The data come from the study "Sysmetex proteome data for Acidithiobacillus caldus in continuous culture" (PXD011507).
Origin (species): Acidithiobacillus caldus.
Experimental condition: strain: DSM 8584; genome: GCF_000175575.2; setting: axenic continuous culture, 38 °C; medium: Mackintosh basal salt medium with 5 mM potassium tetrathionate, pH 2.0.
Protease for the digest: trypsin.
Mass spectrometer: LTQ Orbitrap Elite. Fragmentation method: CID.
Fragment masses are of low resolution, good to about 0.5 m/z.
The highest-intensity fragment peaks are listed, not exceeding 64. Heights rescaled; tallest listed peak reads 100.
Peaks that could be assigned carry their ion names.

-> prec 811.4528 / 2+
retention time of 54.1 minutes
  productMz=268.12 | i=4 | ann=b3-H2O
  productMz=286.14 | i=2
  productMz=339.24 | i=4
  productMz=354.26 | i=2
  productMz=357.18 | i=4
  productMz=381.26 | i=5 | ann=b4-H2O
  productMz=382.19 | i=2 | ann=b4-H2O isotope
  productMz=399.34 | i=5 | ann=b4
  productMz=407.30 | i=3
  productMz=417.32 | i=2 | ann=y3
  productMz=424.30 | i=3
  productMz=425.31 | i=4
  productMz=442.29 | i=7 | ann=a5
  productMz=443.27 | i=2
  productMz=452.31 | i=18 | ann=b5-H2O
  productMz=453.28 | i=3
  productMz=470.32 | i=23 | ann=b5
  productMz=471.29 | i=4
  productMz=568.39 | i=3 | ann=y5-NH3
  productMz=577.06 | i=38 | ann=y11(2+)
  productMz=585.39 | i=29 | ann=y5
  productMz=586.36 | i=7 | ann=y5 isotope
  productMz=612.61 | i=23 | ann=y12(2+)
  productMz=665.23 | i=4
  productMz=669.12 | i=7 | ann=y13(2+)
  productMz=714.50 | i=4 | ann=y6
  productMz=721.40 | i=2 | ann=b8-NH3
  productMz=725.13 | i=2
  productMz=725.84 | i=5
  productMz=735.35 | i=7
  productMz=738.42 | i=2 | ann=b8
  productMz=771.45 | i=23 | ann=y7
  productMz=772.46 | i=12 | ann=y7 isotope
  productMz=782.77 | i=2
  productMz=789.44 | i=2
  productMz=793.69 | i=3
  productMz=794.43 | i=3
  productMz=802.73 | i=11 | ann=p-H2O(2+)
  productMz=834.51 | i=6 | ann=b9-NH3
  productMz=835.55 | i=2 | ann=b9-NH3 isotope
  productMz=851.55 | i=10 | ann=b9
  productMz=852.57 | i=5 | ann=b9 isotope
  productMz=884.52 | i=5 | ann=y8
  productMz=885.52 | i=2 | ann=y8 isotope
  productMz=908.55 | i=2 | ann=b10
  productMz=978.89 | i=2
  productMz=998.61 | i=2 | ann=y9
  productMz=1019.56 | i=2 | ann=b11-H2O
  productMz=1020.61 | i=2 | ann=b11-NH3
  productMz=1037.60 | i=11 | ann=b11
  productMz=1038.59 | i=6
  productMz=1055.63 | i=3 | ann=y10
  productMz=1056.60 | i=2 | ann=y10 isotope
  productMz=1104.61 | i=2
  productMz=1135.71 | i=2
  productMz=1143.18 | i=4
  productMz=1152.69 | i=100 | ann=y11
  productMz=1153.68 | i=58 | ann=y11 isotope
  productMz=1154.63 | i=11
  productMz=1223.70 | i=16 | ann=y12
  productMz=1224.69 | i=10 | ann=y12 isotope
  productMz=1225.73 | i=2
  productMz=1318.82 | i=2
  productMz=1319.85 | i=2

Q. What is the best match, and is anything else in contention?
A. ATLLAPGNIGEPALER
How sure: 99%
Other contenders: none close

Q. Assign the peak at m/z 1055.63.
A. The peak at m/z 1055.63 is assigned to y10, which represents the last 10 residues (GNIGEPALER), charge 1+.

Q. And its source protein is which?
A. Metalloprotease TldD (tldD, A0A1E7YRI2), residues 11 to 26.

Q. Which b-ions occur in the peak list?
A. b4, b5, b8, b9, b10 and b11.